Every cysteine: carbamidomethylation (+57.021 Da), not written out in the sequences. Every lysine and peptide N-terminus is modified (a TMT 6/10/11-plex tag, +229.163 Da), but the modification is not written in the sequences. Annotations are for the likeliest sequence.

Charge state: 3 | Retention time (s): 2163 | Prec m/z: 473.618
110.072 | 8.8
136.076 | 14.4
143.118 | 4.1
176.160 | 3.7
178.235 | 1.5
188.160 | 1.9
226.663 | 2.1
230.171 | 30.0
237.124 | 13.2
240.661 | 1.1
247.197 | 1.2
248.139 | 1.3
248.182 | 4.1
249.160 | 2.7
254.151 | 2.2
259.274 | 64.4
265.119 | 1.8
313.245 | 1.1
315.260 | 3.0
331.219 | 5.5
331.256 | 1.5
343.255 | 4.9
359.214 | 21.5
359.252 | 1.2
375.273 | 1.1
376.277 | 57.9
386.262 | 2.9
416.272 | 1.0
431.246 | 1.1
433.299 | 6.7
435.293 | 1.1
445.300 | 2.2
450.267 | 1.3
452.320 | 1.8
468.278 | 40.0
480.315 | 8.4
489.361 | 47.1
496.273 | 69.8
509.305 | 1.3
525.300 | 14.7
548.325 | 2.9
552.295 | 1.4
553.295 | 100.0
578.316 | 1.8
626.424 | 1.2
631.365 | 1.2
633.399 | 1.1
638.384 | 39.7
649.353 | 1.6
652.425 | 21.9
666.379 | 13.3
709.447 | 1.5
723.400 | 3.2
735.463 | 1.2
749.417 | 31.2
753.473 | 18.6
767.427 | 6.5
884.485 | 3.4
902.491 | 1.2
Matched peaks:
376.277: y1
489.361: y2
652.425: y3
753.473: y4
359.214: b1
496.273: b2
553.295: b3
666.379: b4
767.427: b5
359.252: y1-NH3
735.463: y4-H2O
749.417: b5-H2O
331.219: a1
468.278: a2
525.300: a3
638.384: a4
237.124: int TY-CO
265.119: int TY
110.072: immonium H
136.076: immonium Y
230.171: intact tag
Rank 1: EHGITYIK (confidence 99%)
Modifications: only the fixed ones; Elemental formula: C60[13C]8H109N13[15N]2O17; Calculated monoisotopic mass: 1417.8335 Da; Backbone bonds with an ion: 7 of 7; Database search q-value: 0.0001; Protein: Surfactin synthase subunit 2 (srfAB, Q04747); Taxon: Bacillus subtilis; Precursor neutral mass: 1417.832 Da

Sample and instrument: The sample is from Bacillus subtilis PY79. Sample details: strain: PY79; material: mature spores; extract: high pH reversed-phase peptide fraction; fraction: 4. Protein digestion was performed with trypsin. Acquired on Orbitrap Fusion.